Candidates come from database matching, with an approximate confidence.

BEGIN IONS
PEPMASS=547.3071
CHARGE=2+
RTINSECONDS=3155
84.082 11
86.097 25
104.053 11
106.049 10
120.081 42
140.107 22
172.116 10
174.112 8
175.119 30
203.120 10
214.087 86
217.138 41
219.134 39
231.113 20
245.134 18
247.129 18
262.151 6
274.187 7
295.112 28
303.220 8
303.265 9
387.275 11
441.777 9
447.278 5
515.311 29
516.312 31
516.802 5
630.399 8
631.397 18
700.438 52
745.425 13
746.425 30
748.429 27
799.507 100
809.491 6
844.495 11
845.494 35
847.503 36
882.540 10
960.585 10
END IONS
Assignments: {"y1": 175.12, "y2": 274.19, "y3": 387.28, "y4": 516.31, "y5": 700.44, "y6": 799.51, "b2": 295.11, "y7-CH4SO": 882.54, "b2-CH4SO": 231.11, "prec-CH4SO^2": 515.31, "immonium L/I": 86.10, "immonium M": 104.05, "immonium F": 120.08}
Matches:
1. FM(ox)VK(prop)EIVR 90%
Chemical formula: C50H84N12O13S | Monoisotopic mass: 1092.6002 Da | Explained intensity: 44% | Cleavages seen: 6 of 7 | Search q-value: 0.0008 | Source protein: 45 kDa calcium-binding protein (SDF4, Q9BRK5) | Protein positions: 236-243 | Protein's organism: Homo sapiens | Residues the ladder does not order: F1-M2

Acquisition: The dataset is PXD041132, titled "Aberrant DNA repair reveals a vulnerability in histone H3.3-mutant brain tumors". The sample was prepared from Homo sapiens. Conditions of this sample: strain: U2OS; material: cells (histone gel bands from total extract). Proteolytic enzyme: trypsin. Spectra from Q Exactive HF, fragmentation method HCD.